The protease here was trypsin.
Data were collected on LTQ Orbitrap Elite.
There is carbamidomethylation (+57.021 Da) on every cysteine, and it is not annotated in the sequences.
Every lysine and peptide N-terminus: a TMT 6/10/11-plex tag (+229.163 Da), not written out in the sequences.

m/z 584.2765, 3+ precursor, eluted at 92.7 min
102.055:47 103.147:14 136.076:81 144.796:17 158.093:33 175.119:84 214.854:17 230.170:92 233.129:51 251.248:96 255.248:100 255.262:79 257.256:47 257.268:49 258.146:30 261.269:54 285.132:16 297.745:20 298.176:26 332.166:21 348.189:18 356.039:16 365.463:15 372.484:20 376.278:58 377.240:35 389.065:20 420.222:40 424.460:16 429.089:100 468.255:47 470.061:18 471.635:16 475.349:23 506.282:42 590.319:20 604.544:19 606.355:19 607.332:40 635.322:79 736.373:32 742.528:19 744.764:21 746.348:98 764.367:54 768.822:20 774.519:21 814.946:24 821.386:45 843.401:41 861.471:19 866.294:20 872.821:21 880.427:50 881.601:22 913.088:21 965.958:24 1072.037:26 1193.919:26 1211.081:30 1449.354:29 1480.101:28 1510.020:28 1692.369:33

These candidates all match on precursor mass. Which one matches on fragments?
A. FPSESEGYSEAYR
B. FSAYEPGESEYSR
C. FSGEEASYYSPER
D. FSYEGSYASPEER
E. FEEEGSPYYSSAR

E, namely FEEEGSPYYSSAR. Compare the matched b and y ions: 2 for A, 2 for B, 2 for C, 2 for D and 9 for E.

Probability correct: 99%
Peak annotations:
mz,ion
102.055,immonium E
136.076,immonium Y
158.093,y1-NH3
175.119,y1
230.170,intact tag
377.240,b1
420.222,y4
506.282,b2
607.332,a3
635.322,b3
736.373,a4
746.348,y6
764.367,b4
821.386,b5
843.401,y7